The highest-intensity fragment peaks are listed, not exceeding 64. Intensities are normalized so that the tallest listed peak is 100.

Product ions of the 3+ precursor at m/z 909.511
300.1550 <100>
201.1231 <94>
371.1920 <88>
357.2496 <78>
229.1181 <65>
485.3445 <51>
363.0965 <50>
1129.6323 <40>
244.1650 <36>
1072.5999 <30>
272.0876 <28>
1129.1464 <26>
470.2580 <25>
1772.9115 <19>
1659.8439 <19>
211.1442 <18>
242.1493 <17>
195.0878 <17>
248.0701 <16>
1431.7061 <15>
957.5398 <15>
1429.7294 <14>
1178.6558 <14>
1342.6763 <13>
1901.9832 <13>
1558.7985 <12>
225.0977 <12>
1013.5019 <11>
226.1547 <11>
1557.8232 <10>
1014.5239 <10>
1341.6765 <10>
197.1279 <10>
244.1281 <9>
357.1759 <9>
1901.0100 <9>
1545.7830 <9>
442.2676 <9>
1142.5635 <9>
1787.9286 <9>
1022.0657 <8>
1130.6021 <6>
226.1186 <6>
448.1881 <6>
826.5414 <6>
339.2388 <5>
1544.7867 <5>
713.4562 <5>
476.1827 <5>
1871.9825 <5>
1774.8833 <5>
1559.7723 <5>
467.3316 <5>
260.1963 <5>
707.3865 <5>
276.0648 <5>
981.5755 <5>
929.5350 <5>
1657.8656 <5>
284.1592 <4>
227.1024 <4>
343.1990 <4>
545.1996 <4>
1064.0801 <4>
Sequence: no confident match
Neutral mass: 2725.511 Da

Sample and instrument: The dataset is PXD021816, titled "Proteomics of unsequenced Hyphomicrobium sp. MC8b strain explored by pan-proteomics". Biological source: Hyphomicrobium sp. MC8b. Experimental condition: strain: MC8b; material: cells; medium: mineral minimal medium; time: exponential phase; genome: PRJEB40967. The proteins were cleaved with trypsin. The experiment used Q Exactive HF as its mass spectrometer.